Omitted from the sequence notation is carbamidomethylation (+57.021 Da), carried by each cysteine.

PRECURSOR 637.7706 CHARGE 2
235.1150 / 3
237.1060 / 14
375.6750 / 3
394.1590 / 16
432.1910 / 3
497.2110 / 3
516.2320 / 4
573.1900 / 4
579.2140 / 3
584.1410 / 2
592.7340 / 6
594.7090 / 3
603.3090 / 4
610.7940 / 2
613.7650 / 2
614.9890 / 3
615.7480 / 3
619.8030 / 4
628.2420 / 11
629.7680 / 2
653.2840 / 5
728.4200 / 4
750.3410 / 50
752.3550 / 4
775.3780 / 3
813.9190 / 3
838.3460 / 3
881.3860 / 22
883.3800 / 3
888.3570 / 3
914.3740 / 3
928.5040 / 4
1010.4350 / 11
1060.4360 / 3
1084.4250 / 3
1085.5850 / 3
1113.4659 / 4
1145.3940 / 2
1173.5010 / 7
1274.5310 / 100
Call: TYEMPHEPDR
Confidence in the match: confident, 99%
Precursor mass error: -10.3 ppm
Explained intensity: 68%
Source protein: Phospholipid:diacylglycerol acyltransferase (PDIGIT_LOCUS8227, A0A9W4XNQ3)
Organism: Periconia digitata
Neutral mass: 1273.527 Da
Order not shown by the fragments: P8-R10
Annotation:
y4 516.2320
y5 +H 653.2840
y6 +P 750.3410
y6++ 375.6750
y7 +M 881.3860
y8 +E 1010.4350
y9 +Y 1173.5010
b3 +TYE 394.1590
b7 888.3570
y7-H2O++ 432.1910
y8-NH3++ 497.2110
p 1274.5310

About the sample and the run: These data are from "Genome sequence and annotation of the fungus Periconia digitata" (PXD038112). The sample comes from Periconia digitata. Digestion: trypsin. For these measurements the instrument was timsTOF Pro.